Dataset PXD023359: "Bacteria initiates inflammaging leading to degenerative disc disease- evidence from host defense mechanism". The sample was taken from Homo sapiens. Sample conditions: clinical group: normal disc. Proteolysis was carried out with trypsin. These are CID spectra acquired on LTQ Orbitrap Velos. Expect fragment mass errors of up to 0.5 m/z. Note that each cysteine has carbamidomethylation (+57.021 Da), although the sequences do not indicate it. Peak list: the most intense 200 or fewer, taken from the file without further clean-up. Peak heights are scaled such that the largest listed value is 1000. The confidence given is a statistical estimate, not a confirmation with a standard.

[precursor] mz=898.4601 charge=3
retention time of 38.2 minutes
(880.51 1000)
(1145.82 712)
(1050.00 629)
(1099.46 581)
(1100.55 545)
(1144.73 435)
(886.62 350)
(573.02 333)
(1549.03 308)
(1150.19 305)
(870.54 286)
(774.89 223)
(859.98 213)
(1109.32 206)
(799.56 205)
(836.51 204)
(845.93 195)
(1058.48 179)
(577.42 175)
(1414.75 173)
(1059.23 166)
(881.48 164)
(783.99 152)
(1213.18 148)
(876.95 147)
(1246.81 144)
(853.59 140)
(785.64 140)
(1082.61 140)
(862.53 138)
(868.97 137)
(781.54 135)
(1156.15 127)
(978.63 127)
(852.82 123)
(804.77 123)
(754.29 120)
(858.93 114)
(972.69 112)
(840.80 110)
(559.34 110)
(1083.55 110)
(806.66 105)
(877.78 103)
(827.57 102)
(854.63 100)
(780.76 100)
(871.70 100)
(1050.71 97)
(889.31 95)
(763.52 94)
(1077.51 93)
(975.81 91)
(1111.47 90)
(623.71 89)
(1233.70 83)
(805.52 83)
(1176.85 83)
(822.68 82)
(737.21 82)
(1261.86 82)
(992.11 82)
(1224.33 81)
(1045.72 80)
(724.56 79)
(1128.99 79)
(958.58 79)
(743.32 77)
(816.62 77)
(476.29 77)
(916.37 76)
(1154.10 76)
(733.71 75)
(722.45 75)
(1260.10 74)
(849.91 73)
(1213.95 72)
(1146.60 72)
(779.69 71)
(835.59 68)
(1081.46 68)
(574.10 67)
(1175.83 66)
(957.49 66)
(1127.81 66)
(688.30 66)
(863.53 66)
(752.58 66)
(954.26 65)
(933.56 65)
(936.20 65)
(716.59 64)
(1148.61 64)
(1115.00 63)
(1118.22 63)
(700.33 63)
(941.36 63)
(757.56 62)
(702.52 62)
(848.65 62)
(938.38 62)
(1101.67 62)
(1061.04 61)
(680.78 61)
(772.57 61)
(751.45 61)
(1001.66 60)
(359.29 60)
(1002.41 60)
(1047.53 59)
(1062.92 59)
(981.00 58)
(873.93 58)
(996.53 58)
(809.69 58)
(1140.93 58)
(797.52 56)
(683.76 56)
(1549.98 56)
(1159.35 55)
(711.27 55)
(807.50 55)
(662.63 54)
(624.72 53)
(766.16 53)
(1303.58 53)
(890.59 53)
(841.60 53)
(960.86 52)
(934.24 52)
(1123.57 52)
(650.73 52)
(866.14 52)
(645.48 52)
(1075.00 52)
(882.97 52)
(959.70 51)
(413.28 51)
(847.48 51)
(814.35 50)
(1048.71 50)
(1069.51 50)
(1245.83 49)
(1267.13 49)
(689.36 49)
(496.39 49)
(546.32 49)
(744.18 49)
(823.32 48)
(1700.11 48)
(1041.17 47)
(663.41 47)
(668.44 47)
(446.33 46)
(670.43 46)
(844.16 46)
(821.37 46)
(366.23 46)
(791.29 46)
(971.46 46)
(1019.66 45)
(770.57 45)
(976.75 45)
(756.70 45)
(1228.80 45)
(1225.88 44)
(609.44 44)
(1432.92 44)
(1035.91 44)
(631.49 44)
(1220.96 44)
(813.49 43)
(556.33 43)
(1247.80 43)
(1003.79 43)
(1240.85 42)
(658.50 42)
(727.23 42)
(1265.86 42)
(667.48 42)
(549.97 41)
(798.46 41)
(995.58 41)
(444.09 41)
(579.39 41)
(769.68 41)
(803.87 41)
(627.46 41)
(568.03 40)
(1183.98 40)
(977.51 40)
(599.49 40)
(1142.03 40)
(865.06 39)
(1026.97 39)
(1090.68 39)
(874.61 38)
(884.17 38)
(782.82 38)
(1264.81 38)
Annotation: y4 (496.39) | y5 +L (609.44) | y7 +VQ (836.51) | y10 +PPN[Deamidated] (1145.82) | y11 +T (1246.81) | y12 +W (1432.92) | y15(2+) +SAQ (859.98) | y19(2+) (1059.23) | b5 (577.42) | b8 +PTS (862.53) | b9 +L (975.81) | b12 +SAQ (1261.86) | b14 +WT (1549.03) | b14(2+) (774.89) | b20(2+) (1099.46) | b21(2+) +T (1150.19) | b5-H2O (559.34) | b10-NH3 (1045.72) | b8 13C (863.53) | b9 13C (976.75) | y11 13C (1247.80) | b14 13C (1549.98)
Hits:
* FTQVTPTSLSAQWTPPN[Deamidated]VQLTGYR - very likely, 85%
* something else - long shot, 15%
PTMs: deamidation on N17; Precursor mass error: +3.3 ppm; Share of listed intensity explained: 20%; Bond coverage: 10 of 23; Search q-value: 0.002; Organism: Homo sapiens; Precursor neutral mass: 2692.358 Da; Stretches of unproven order: F1-T5, P6-S8, S10-Q12, P15-N17, V18-Q19, G22-R24